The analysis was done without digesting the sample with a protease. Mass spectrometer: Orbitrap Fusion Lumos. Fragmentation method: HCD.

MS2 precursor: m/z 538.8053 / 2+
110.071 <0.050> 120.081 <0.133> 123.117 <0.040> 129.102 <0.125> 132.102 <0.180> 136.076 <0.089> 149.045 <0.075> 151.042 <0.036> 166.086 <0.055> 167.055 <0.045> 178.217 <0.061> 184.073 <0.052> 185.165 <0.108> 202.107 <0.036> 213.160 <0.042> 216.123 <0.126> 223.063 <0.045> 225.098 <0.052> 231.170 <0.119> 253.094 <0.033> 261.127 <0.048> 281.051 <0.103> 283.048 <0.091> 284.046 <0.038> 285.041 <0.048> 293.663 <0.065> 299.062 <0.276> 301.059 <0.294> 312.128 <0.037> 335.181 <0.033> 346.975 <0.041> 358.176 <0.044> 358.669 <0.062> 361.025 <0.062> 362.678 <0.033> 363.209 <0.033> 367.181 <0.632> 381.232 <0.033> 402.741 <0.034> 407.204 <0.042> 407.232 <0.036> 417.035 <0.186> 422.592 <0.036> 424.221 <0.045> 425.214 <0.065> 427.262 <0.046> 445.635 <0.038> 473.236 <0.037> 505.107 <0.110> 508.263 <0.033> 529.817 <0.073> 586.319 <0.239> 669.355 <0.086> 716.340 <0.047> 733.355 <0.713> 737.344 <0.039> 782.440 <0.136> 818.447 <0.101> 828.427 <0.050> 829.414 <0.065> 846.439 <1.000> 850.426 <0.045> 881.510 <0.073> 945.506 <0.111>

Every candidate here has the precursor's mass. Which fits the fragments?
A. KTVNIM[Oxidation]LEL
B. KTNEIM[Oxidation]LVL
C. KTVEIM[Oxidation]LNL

Chosen: B (KTNEIM[Oxidation]LVL).

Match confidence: 99%
Assigned peaks: {"y1": 132.10, "y2-H2O": 213.16, "y2": 231.17, "IM[Oxidation] internal": 261.13, "b5++": 293.66, "b6-H2O++": 358.18, "b6-NH3++": 358.67, "b6++": 367.18, "b4": 473.24, "b5": 586.32, "b6-CH4SO": 669.36, "b6": 733.36, "b7-CH4SO": 782.44, "a7": 818.45, "b7-H2O": 828.43, "b7-NH3": 829.41, "b7": 846.44, "b8-CH4SO": 881.51, "b8": 945.51}